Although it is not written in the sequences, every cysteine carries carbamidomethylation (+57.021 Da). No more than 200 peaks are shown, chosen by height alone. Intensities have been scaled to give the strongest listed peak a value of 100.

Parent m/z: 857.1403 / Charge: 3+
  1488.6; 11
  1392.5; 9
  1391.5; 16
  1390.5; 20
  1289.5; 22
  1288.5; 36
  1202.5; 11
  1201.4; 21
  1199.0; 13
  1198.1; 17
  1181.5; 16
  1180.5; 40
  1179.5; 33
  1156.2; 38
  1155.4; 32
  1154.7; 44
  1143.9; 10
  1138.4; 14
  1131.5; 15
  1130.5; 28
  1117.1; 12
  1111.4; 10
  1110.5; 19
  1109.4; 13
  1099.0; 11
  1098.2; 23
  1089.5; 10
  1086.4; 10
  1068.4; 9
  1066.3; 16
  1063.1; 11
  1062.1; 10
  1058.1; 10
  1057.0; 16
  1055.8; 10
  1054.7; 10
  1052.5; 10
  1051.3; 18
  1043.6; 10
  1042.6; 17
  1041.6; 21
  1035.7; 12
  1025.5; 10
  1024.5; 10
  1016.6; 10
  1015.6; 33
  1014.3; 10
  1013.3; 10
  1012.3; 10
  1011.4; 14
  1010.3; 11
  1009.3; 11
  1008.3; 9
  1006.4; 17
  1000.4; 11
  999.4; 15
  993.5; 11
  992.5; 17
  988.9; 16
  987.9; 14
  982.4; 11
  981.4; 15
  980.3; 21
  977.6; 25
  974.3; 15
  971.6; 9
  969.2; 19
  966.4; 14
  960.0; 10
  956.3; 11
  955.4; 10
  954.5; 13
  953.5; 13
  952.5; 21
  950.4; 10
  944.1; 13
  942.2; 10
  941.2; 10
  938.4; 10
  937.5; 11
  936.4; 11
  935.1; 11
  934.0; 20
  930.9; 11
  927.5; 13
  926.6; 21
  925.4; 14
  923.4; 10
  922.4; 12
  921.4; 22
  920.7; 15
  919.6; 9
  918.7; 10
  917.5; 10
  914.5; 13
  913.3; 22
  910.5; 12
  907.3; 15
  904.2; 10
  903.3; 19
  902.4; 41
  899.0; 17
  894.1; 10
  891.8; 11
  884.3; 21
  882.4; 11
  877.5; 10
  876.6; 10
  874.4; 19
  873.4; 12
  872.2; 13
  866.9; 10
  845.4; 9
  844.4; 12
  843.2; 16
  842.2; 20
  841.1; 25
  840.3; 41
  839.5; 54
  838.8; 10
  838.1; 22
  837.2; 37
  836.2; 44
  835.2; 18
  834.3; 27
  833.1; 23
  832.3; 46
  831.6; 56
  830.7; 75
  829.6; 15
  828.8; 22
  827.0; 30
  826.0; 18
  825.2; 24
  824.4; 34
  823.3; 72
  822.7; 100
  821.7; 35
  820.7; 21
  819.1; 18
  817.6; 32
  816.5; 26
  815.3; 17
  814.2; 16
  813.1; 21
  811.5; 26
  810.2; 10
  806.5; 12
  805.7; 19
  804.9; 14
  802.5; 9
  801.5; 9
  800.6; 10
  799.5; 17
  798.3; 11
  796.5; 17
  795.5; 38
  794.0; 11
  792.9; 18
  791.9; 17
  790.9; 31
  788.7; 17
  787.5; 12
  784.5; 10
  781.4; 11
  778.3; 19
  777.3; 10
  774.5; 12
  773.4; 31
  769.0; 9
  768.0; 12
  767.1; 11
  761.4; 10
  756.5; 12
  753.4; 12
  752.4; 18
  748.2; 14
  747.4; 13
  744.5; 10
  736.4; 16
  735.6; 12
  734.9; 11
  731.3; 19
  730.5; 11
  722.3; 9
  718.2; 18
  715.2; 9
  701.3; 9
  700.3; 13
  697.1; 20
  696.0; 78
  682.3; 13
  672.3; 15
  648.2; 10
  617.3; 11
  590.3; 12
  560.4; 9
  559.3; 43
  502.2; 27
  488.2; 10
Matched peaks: y(4) (488.2) | y(5) (617.3) | y(12)^2 (696.0) | b(15)^2 (795.5) | b(20)^2 (1098.2) | b(21)^2 (1154.7) | b(11) (1179.5) | y(10) (1180.5) | y(10) M+1 (1181.5)
Ranked matches:
1) KVPTANLENVLPLAEDFTEILSR [long shot]
Observed mass: 2568.399 Da

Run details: The sample: material: liver. The protein sample was treated with trypsin for digestion. Acquired with CID fragmentation. Fragment m/z values are accurate only to about 0.5.